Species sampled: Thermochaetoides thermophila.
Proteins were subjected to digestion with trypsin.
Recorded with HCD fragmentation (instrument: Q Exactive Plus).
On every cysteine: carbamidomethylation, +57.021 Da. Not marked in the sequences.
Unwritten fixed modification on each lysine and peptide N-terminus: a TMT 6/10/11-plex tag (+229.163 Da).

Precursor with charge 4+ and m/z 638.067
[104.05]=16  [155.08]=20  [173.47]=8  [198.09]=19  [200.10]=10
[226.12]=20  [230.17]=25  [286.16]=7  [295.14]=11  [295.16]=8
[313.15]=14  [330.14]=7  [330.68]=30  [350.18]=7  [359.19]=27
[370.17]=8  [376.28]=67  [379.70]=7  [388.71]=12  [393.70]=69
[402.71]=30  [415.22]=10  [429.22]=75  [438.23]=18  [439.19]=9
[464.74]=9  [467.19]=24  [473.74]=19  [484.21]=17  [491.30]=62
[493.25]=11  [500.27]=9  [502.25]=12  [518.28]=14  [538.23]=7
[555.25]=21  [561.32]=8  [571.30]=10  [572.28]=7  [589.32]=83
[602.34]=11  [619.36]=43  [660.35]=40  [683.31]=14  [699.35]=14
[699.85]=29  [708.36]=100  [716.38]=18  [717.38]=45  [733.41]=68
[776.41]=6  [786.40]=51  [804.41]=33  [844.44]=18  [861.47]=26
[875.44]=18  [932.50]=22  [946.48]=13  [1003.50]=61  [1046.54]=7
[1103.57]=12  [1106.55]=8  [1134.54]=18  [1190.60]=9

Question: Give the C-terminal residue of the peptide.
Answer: The residue is lysine (K).

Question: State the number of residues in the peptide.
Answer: 24 residues long.

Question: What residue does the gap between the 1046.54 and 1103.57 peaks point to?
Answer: Difference 57.03, in line with glycine (G) (residue mass 57.02).

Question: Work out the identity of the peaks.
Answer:
  376.28 y(1)
  491.30 y(2)
  619.36 y(3)
  733.41 y(4)
  861.47 y(5)
  932.50 y(6)
  1046.54 y(7)
  1103.57 y(8)
  1190.60 y(9)
  708.36 y(12)²⁺
  518.28 b(4)
  589.32 b(5)
  660.35 b(6)
  717.38 b(7)
  804.41 b(8)
  875.44 b(9)
  946.48 b(10)
  1003.50 b(11)
  1134.54 b(12)
  602.34 y(3)-NH3
  716.38 y(4)-NH3
  844.44 y(5)-NH3
  699.85 y(12)-NH3²⁺
  500.27 b(4)-H2O
  571.30 b(5)-H2O
  786.40 b(8)-H2O
  561.32 a(5)
  776.41 a(8)
  1106.55 a(12)
  155.08 int. PG
  200.10 int. AQ
  226.12 int. PGA
  313.15 int. PGAS
  330.14 int. ASGN
  370.17 int. PGASG
  484.21 int. PGASGN
  104.05 M immonium
  230.17 intact tag

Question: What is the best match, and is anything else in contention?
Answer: GGSSAAGSAAGMPGASGNAQNQDK [0.99]

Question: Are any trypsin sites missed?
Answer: None present.

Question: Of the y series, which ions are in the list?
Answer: y1, y2, y3, y4, y5, y6, y7, y8, y9 and y12.

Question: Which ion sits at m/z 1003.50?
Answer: Ion: b(11). m/z: 1003.50. Corresponds to the first 11 residues (GGSSAAGSAAG), charge 1+.